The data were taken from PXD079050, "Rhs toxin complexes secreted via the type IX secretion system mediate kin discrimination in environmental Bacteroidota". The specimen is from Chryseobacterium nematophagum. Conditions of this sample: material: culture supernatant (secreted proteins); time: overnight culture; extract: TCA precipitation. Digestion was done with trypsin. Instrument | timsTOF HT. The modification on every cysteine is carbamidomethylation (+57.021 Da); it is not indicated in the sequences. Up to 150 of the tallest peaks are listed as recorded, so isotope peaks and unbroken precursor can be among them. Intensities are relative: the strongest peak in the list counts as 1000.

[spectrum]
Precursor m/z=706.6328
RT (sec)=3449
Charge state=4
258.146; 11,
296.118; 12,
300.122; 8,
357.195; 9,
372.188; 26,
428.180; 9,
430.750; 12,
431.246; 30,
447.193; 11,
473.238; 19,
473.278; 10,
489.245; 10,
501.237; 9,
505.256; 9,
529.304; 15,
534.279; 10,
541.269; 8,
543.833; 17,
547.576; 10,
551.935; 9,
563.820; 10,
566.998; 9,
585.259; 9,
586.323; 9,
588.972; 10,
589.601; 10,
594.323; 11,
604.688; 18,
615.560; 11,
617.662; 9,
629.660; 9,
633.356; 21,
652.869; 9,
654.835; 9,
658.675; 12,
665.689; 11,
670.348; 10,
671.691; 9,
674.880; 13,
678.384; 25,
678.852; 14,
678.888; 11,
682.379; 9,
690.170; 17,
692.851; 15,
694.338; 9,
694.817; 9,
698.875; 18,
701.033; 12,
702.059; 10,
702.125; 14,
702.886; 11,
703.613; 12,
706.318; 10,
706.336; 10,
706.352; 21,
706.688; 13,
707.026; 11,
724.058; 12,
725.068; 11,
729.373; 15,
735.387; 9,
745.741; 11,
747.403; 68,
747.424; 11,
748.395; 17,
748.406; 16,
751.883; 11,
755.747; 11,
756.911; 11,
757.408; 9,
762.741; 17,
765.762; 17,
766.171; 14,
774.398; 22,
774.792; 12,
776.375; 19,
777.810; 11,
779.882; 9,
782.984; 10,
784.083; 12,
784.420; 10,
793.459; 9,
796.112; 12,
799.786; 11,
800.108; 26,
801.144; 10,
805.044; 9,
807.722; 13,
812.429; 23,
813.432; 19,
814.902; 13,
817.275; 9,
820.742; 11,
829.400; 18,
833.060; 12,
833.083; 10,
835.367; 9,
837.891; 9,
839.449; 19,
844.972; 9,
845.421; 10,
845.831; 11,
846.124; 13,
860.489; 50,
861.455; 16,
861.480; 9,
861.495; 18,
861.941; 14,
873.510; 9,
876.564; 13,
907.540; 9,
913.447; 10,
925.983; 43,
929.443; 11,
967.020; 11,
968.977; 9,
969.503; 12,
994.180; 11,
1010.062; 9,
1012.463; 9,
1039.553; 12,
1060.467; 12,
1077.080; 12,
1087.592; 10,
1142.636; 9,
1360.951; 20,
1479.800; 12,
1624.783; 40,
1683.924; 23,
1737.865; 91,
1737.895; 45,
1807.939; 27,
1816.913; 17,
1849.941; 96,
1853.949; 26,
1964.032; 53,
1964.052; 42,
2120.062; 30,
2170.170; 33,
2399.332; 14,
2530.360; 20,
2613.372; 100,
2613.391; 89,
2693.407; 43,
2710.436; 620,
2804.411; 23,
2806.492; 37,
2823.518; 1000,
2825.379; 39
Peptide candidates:
#1 IPSENIDQDIIRIDDLIINKTEQK (90%)
Theoretical neutral mass: 2822.5026 Da; Error: -0.2 ppm; Matched intensity: 56%; Cleavages seen: 14 of 23; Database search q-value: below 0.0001; Residues the ladder does not order: S3-E4, D7-D9, R12-D15, T21-K24
Interpreted peaks: 505.256 = y4, 633.356 = y5, 747.403 = y6, 860.489 = y7, 430.750 = y7++, 543.833 = y9++, 793.459 = y13++, 529.304 = y13+++, 566.998 = y14+++, 604.688 = y15+++, 2170.170 = y18, 724.058 = y18+++, 799.786 = y20+++, 2613.372 = y22, 2710.436 = y23, 541.269 = b5, 1012.463 = b9, 1737.865 = b15, 925.983 = b16++, 1964.032 = b17, 258.146 = y2-NH3, 1077.080 = y18-NH3++, 2693.407 = y23-NH3, 1087.592 = b19-NH3++, 702.125 = parent-H2O++++, 2823.518 = parent, 428.180 = internal-PSEN, 473.238 = internal-NKTE, 748.406 = y6 iso1, 861.495 = y7 iso1